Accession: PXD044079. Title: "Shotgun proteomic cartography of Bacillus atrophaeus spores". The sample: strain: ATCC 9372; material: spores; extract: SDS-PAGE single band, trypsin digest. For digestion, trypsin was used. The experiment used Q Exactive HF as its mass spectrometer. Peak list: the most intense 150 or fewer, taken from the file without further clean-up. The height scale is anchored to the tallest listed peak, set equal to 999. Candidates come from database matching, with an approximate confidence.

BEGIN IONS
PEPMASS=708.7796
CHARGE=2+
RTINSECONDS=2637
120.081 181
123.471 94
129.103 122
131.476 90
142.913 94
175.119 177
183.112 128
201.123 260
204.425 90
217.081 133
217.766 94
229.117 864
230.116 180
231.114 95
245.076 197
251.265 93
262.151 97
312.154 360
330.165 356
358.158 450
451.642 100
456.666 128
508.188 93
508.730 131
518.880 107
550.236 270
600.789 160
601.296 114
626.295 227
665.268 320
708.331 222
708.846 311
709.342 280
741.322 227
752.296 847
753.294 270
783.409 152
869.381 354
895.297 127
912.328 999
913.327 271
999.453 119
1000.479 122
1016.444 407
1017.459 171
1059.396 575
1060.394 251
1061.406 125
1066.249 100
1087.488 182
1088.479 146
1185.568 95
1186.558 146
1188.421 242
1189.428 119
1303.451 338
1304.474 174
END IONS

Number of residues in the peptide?
Residue count: 11.

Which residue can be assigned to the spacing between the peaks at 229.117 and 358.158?
The observed gap, 129.041, agrees with the residue mass of glutamate (E), 129.043.

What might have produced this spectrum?
IDEFC(cam)SDC(cam)QSR 99%

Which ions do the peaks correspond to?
{"120.081": "imm F", "175.119": "y1+", "201.123": "a2+", "229.117": "b2+", "245.076": "DE internal", "262.151": "y2+", "330.165": "a3+", "358.158": "b3+", "456.666": "y7++", "550.236": "y4+", "665.268": "b5+", "752.296": "b6+", "753.294": "b6+ M+1", "895.297": "y7-NH3+", "912.328": "y7+", "913.327": "y7+ M+1", "1059.396": "y8+", "1060.394": "y8+ M+1", "1061.406": "y8+ M+2", "1188.421": "y9+", "1189.428": "y9+ M+1", "1303.451": "y10+"}
Another precursor seems to contribute: DTLAFQDHEGQR (2+), giving b2+ 217.081, y5+ 626.295, y6+ 741.322, y7+ 869.381, y9+ 1087.488